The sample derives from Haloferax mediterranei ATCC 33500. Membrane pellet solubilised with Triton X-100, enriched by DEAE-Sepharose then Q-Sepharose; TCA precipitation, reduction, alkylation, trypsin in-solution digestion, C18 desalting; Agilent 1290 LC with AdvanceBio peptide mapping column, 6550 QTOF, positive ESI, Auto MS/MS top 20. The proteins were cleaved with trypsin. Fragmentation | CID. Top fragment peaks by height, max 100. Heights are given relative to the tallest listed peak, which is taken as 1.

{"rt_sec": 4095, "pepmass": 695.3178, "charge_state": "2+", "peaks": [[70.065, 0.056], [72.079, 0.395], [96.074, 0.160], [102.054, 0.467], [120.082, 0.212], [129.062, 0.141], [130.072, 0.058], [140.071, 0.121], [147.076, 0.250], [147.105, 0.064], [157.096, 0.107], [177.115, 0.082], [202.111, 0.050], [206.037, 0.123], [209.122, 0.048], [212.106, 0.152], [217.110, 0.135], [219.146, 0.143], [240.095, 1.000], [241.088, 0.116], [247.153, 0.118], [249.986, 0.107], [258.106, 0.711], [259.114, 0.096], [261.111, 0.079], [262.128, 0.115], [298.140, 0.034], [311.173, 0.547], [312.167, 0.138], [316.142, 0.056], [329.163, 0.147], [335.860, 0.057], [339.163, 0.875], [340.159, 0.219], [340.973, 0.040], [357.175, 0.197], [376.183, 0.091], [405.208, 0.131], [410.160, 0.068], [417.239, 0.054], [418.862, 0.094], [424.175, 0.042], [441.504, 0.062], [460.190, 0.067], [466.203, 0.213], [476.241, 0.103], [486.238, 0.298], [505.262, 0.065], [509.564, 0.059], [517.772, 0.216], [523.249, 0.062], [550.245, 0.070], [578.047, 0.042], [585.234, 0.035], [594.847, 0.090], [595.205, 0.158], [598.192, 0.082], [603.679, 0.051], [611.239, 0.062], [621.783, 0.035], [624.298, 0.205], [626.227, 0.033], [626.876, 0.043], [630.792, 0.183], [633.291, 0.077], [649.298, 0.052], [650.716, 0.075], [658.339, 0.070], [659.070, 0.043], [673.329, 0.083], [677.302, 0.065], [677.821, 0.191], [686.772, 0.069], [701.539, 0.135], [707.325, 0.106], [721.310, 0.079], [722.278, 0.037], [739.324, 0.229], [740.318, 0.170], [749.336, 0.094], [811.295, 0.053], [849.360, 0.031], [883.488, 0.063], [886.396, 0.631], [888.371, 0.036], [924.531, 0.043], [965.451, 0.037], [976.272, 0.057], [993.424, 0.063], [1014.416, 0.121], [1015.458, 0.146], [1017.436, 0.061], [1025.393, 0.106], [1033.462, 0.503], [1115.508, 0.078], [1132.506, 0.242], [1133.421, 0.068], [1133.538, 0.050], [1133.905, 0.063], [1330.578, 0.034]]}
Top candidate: EQVFFDTFNDK
ID confidence: 99%
PTMs: none
Theoretical neutral mass: 1388.6248 Da
Error: -2.7 ppm
Intensity explained: 45%
Bond coverage: 8 of 10
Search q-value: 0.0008
Source protein: Methyltransferase domain-containing protein (C439_06805, M0J3F6)
Protein's organism: Haloferax mediterranei
Measured neutral mass: 1388.621 Da
Annotated peaks:
72.08 → imm. V
102.05 → a1
120.08 → imm. F
240.10 → b2-18
258.11 → b2
339.16 → b3-18
357.18 → b3
376.18 → y3
486.24 → b4-18
523.25 → y4
624.30 → y5
630.79 → y10^2
721.31 → y6-18
739.32 → y6
886.40 → y7
1015.46 → y8-18
1033.46 → y8
1115.51 → y9-17